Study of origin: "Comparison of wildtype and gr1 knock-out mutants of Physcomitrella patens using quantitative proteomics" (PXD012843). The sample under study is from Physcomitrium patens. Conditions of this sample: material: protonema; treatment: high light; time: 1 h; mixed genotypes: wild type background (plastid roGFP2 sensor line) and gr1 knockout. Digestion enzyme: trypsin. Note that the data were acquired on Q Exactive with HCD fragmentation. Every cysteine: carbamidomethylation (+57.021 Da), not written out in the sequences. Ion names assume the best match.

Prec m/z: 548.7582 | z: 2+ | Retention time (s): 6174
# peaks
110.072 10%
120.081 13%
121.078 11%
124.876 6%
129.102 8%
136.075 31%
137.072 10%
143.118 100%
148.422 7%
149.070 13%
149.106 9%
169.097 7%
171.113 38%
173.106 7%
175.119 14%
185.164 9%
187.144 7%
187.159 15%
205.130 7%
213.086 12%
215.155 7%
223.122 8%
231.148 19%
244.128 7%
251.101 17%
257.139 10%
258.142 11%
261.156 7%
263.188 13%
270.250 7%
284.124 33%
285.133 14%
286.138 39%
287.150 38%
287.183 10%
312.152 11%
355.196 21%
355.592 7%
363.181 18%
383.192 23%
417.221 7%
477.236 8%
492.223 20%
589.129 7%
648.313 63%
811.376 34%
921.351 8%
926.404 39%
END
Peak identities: 175.12 y1 | 363.18 y3 | 492.22 y4 | 648.31 y6 | 811.38 y7 | 926.40 y8 | 171.11 b2 | 286.14 b3 | 143.12 a2 | 258.14 a3 | 136.08 Imm-Y
Ranked matches:
1. GLDYGVEGMR (confidence 99%)
Chemical formula: C46H73N13O16S; Theoretical neutral mass: 1095.5019 Da; Precursor error: -0.0 ppm; Matched intensity: 49%; Bonds covered: 6 of 9; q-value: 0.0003; From protein: peptidylprolyl isomerase (LOC112294469, A0A2K1J2P2); Organism: Physcomitrium patens; Precursor neutral mass: 1095.502 Da; Order taken from the database: G1-L2, G5-V6, G8-M9